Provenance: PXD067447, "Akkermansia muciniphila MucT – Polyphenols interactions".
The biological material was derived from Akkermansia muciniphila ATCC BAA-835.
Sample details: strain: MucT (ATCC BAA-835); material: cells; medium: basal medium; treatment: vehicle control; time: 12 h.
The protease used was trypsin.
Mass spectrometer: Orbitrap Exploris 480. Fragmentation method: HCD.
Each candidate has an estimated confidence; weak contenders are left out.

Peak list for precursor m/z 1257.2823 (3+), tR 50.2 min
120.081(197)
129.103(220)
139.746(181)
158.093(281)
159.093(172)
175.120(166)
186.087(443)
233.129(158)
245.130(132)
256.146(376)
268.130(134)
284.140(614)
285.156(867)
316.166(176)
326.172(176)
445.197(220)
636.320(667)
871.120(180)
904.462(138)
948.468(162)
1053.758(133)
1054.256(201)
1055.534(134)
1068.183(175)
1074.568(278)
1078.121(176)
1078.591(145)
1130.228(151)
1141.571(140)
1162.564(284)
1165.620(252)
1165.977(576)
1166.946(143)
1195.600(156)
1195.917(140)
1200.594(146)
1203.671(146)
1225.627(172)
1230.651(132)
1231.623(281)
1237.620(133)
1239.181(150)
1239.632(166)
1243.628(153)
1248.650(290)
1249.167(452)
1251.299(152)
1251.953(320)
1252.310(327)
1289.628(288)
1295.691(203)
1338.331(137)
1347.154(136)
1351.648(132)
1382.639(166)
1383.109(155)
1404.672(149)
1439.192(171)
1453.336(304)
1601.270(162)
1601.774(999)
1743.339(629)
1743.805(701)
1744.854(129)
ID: NAVPWPDILADYSLMSTPGKGWSAAWQ(+0.98)SYSGEKR
Posterior probability: 75%
Observed mass: 3768.825 Da
Fragment assignments: 175.12 [y_1] | 948.47 [y_17^2] | 1289.63 [y_23^2] | 1347.15 [y_24^2] | 1382.64 [y_25^2] | 1439.19 [y_26^2] | 1601.77 [y_29^2] | 1743.34 [y_31^2] | 1162.56 [y_31^3] | 186.09 [b_2] | 285.16 [b_3] | 1200.59 [b_22^2] | 268.13 [b_3-NH3] | 158.09 [a_2] | 326.17 [int PDI] | 159.09 [imm. W]